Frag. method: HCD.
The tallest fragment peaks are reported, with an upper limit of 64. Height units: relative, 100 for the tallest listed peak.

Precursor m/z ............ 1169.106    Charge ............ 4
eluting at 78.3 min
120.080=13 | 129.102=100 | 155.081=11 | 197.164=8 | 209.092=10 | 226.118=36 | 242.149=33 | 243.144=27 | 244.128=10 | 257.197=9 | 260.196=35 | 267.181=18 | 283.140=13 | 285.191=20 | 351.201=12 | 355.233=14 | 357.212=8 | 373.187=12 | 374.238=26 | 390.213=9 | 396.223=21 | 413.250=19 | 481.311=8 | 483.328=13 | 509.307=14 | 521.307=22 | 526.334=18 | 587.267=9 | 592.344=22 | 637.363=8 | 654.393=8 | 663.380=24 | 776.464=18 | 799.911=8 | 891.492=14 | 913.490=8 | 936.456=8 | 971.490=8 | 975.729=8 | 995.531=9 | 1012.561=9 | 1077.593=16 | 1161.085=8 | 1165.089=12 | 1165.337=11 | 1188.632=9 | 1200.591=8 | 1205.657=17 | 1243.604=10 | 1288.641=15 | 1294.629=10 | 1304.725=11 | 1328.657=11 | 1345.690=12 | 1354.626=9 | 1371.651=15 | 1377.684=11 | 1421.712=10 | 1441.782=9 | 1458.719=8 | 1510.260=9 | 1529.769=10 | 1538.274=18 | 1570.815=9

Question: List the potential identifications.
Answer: (+43.01)-KLQIQC(+57.02)VVEDDKVGTDLLEEEITKFEEHVQSVDIAAFNKI (99%)

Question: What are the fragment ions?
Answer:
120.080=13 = F immonium | 129.102=100 = unknown | 155.081=11 = unknown | 197.164=8 = unknown | 209.092=10 = unknown | 226.118=36 = unknown | 242.149=33 = internal-LQ | 243.144=27 = internal-NK | 244.128=10 = internal-DK | 257.197=9 = a2 | 260.196=35 = y2 | 267.181=18 = b2-H2O | 283.140=13 = unknown | 285.191=20 = b2 | 351.201=12 = unknown | 355.233=14 = internal-LQI | 357.212=8 = y3-NH3 | 373.187=12 = unknown | 374.238=26 = y3 | 390.213=9 = internal-FNK | 396.223=21 = b3-NH3 | 413.250=19 = b3 | 481.311=8 = unknown | 483.328=13 = unknown | 509.307=14 = b4-NH3 | 521.307=22 = y4 | 526.334=18 = b4 | 587.267=9 = unknown | 592.344=22 = y5 | 637.363=8 = b5-NH3 | 654.393=8 = b5 | 663.380=24 = y6 | 776.464=18 = y7 | 799.911=8 = b13++ | 891.492=14 = y8 | 913.490=8 = b7 | 936.456=8 = b16++ | 971.490=8 = unknown | 975.729=8 = unknown | 995.531=9 = b8-NH3 | 1012.561=9 = b8 | 1077.593=16 = y10 | 1161.085=8 = unknown | 1165.089=12 = unknown | 1165.337=11 = unknown | 1188.632=9 = y11-NH3 | 1200.591=8 = unknown | 1205.657=17 = y11 | 1243.604=10 = unknown | 1288.641=15 = y22++ | 1294.629=10 = unknown | 1304.725=11 = y12 | 1328.657=11 = unknown | 1345.690=12 = unknown | 1354.626=9 = b11-NH3 | 1371.651=15 = b11 | 1377.684=11 = unknown | 1421.712=10 = unknown | 1441.782=9 = y13 | 1458.719=8 = unknown | 1510.260=9 = unknown | 1529.769=10 = y27-NH3++ | 1538.274=18 = y27++ | 1570.815=9 = y14

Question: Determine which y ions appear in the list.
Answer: y2, y3, y4, y5, y6, y7, y8, y10, y11, y12, y13, y14, y22 and y27.

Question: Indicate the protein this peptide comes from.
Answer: Elongation factor 1-delta (EEF1D, P29692), residues 242 to 281.